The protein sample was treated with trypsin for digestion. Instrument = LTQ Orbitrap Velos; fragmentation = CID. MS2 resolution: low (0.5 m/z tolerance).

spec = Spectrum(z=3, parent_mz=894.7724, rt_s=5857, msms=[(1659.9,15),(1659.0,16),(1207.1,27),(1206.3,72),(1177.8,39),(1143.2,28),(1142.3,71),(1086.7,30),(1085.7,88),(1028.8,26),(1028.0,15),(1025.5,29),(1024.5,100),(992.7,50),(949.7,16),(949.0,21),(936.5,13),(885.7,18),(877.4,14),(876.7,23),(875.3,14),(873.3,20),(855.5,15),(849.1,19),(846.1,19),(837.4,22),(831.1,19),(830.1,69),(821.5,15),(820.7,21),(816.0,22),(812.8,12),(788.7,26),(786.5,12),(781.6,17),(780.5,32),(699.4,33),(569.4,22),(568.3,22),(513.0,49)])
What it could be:
- N(deam)GVGALDASSLSYDHAVPLDPVNVDR [moderate, 70%]
Labelled peaks:
m/z 699.4: y6
m/z 1024.5: y9
m/z 513.0: y9(2+)
m/z 849.1: y15(2+)
m/z 949.0: y17(2+)
m/z 1028.0: y19(2+)
m/z 1085.7: y20(2+)
m/z 1142.3: y21(2+)
m/z 1177.8: y22(2+)
m/z 1206.3: y23(2+)
m/z 837.4: y24(3+)
m/z 786.5: b9
m/z 873.3: b10
m/z 780.5: b16(2+)
m/z 830.1: b17(2+)
m/z 992.7: y18(2+) or b20(2+)
m/z 1025.5: y9 isotope